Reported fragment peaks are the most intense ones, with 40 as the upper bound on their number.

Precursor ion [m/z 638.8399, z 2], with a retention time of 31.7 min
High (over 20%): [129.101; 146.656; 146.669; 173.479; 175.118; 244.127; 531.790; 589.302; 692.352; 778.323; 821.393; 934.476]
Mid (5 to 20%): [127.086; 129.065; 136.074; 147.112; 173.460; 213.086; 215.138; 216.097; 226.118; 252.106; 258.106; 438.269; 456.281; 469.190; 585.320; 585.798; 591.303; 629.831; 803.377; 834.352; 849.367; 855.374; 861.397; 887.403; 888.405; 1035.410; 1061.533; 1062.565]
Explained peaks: 175.118 y1 +R, 591.303 y5, 692.352 y6 +T, 821.393 y7 +E, 934.476 y8 +L, 1062.565 y9 +K, 531.790 y9++, 589.302 y10++ +D, 456.281 b4, 585.320 b5 +E, 803.377 y7-H2O, 438.269 b4-H2O, 629.831 parent-H2O++, 244.127 int(DK)
Best hit: VDKLETSESLR
Confidence: 99%
Formula: C53H93N15O21; Calculated monoisotopic mass: 1275.6670 Da; Mass error: -1.4 ppm; Bonds covered: 7 of 10; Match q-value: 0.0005; Source protein: Clathrin heavy chain (ROHU_012175, A0A498LJQ6); Position in protein: 1583-1593; Species: Labeo rohita

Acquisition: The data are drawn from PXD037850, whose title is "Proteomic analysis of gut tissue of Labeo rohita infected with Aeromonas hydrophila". The sample derives from Labeo rohita. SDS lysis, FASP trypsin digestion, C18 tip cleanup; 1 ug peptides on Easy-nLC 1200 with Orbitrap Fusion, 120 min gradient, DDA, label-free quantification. Sample details: material: intestine tissue; treatment: vehicle (PBS injection); time: 48 hours post infection. Protease: trypsin. Mass spectrometer Orbitrap Fusion, fragmentation HCD.